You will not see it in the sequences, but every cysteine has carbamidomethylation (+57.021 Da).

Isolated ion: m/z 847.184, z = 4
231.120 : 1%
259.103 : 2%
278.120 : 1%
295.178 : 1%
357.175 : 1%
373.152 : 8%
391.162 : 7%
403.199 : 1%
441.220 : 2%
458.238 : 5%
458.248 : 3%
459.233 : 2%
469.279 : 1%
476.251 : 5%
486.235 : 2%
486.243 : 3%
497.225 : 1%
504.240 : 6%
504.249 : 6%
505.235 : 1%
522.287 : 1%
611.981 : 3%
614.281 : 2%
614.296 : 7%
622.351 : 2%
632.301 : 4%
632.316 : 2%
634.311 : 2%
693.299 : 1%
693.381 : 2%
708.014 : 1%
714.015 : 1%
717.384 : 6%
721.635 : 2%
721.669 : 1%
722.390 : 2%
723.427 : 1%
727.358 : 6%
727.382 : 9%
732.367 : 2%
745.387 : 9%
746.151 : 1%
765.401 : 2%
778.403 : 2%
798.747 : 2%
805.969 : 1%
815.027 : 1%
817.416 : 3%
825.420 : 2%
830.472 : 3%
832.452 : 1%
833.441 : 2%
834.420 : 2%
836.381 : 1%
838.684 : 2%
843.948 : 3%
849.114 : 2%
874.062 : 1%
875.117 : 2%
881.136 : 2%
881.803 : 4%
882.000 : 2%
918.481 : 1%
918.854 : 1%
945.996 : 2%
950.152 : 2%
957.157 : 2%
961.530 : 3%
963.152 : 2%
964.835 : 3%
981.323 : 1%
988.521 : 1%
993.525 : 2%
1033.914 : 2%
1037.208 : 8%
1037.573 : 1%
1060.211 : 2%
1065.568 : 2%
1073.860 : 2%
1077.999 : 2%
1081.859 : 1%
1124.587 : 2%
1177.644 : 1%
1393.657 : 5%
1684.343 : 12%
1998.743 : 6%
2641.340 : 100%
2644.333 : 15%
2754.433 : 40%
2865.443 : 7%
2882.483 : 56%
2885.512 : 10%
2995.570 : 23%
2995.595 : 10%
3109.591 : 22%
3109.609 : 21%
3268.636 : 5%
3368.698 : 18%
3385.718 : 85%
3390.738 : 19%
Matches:
* EFNIQIPDDQ[Deamidated]AEKITTVGHAIAYIEEVVNK, 0.65
* EFNIQIPDDQAEKITTVGHAIAYIEEVVNK picked at isotope +1, 0.05
A deamidated peptide is hard to tell from a heavier isotope of the unmodified one.
Assignments for the first candidate: b2-H2O at 259.103, b3-H2O at 373.152, b3 at 391.162, internal-NIQI at 469.279, a4 at 476.251, b4-H2O at 486.235, b4 at 504.249, b5-H2O at 614.296, b5 at 632.301, y12^2 at 693.381, y6 at 717.384, b6-H2O at 727.382, b6 at 745.387, b7-NH3 at 825.420, y7 at 830.472, y8 at 993.525, y28^3 at 1037.208, y10 at 1177.644, y24 at 2641.340, y25 at 2754.433, y26-NH3 at 2865.443, y26 at 2882.483, y27 at 2995.570, y28 at 3109.609, parent at 3385.718

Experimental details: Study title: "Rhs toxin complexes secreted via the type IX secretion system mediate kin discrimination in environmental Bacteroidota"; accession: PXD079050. The analysed material came from Chryseobacterium nematophagum. The sample: material: culture supernatant (secreted proteins); genotype: wild type; time: overnight culture; extract: TCA precipitation. Protease used: trypsin. Acquired on timsTOF HT.